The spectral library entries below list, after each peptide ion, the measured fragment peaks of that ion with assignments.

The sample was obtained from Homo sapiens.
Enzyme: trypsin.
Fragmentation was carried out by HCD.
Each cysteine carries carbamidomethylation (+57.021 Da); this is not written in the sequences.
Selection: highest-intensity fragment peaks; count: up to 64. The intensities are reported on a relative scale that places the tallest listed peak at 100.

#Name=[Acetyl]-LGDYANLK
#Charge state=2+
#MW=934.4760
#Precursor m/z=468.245
128.107,100(a1) 780.387,42(y7) 723.367,21(y6) 608.338,19(y5) 445.277,12(y4) 328.150,12(b3) 136.075,11(imm(Y)) 374.239,10(y3) 185.128,9(a2) 213.123,9(b2)
822.426,9 147.112,9(y1) 129.102,9(y1-H2O) 110.096,7 260.197,6(y2) 821.470,6 139.123,6 724.385,5 491.220,5 130.087,5(y1-NH3)
720.429,5 167.119,5 336.122,5 349.154,4 357.215,4(y3-NH3) 120.081,4 463.229,3 304.678,3 157.134,3 562.266,3
200.140,3 350.140,3 187.145,3 251.104,3(DY-CO internal) 407.160,3 310.252,3 279.099,3(DY internal) 521.201,2 428.257,2 785.364,2
763.383,2 411.704,2 361.858,2 502.304,2 598.277,2 447.350,2 401.104,2 609.360,2 393.186,2 890.568,2
564.136,2 143.903,2 297.554,2 788.550,2 197.129,2 282.601,2 504.173,2 676.295,2(b6) 107.843,2 187.108,2
570.795,2 115.681,2 186.088,2(AN internal) 256.626,2
Conf.: 0.99

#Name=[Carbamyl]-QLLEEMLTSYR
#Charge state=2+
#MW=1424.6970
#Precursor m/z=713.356
172.072,100(b1) 1028.471,94(y8) 285.156,85(b2) 899.428,54(y7) 1141.555,45(y9) 770.385,38(y6) 1254.638,37(y10) 345.104,35 240.134,35 639.345,27(y5)
144.077,25(a1) 526.263,25(y4) 398.240,19(b3) 175.119,19(y1) 353.218,18 425.213,17(y3) 1010.458,17(y8-H2O) 881.420,15(y7-H2O) 243.133,14(LE internal) 444.171,14
338.181,12(y2) 242.149,11 268.129,10(b2-NH3) 325.211,10 227.175,10(LL internal) 223.107,10(SY-CO internal) 214.118,9 230.077,9 129.066,9 260.196,9
454.253,9 656.324,9(b5) 508.250,9(y4-H2O) 359.175,9 246.090,8 143.081,8 321.157,8(y2-NH3) 1385.827,8 470.147,7 259.092,7(EE internal)
1338.282,7 372.174,7(LEE internal) 1123.545,7(y9-H2O) 129.102,6 523.519,5 147.112,5 175.053,5 251.101,5(SY internal) 1056.528,5 470.571,5
1053.476,5 136.076,5(imm(Y)) 879.166,5 1297.975,5 381.212,5(b3-NH3) 820.136,5 226.118,5 215.139,5(LT internal) 487.178,5 867.298,5
797.123,5 724.062,5 519.217,5 273.423,5
Conf.: 0.99

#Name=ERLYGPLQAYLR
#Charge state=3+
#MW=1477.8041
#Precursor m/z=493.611
619.320,100(b5) 522.304,55(y4) 650.363,51(y5) 175.119,22(y1) 801.462,21(a7) 451.266,19(y3) 136.076,19(imm(Y)) 110.072,18 633.336,18(y5-NH3) 829.457,16(b7)
601.309,12(b5-H2O) 763.447,11(y6) 120.081,11 316.679,11 101.072,10(imm(Q)) 344.693,10 358.690,9(b6 2+) 288.203,8(y2) 591.326,7(a5) 183.149,7(PL-CO internal)
129.103,7 632.352,6 271.176,6(y2-NH3) 401.235,5 155.082,5(GP internal) 759.383,5 116.071,4 562.299,4(b4) 249.160,4(LY-CO internal) 534.304,4(a4)
115.087,4 598.313,4 235.108,3(AY internal) 363.166,3(QAY internal) 286.151,3(b2) 615.325,3 761.397,3 199.181,3 251.150,3 544.288,3(b4-H2O)
211.144,3(PL internal) 687.383,3 728.409,3 434.240,3(y3-NH3) 112.087,3(imm(R-NH3)) 185.165,3 223.108,3 147.113,3 207.113,2(AY-CO internal) 102.056,2(a1)
158.093,2(y1-NH3) 173.092,2 422.240,2(y7-NH3 2+) 716.372,2(b6) 957.514,2(b8) 596.838,2 735.459,2 127.087,2(GP-CO internal) 173.129,1 929.520,1(a8)
200.103,1(QA internal) 712.261,1 156.113,1 277.155,1(LY internal)
Conf.: 0.99